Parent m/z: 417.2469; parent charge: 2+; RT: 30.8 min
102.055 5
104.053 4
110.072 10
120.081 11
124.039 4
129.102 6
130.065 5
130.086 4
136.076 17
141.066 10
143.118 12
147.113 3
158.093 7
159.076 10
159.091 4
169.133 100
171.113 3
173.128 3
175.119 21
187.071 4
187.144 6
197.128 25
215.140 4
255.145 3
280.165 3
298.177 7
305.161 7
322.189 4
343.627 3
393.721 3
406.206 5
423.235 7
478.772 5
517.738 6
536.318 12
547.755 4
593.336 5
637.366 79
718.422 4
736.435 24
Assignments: y1 +R 175.119 | y2 +F 322.189 | y3 +T 423.235 | y4 +L 536.318 | y5 +T 637.366 | y6 +V 736.435 | b2 +PV 197.128 | b3 +T 298.177 | y1-NH3 158.093 | y2-NH3 305.161 | y3-NH3 406.206 | y6-H2O 718.422 | b3-H2O 280.165 | a2 169.133 | internal TL-CO 187.144 | internal TL 215.140 | immonium F 120.081
Interpretation: PVTLTFR (0.99)
Modified residues: none | Chemical formula: C39H64N10O10 | Error: -1.7 ppm | Backbone bonds with an ion: 6 of 6 | Protein: Complement C5 isoform X1 (c5, A0A1S3PRG9) | Location: 157-163 | Residues the ladder does not order: none

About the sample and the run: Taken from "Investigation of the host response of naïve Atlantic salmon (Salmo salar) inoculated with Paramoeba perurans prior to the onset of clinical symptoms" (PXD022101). Derived from Salmo salar. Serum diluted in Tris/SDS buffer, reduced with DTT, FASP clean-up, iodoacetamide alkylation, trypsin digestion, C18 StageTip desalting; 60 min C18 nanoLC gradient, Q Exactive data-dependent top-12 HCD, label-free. Sample details: material: blood serum. The proteins underwent trypsin digestion. These are HCD spectra acquired on Q Exactive.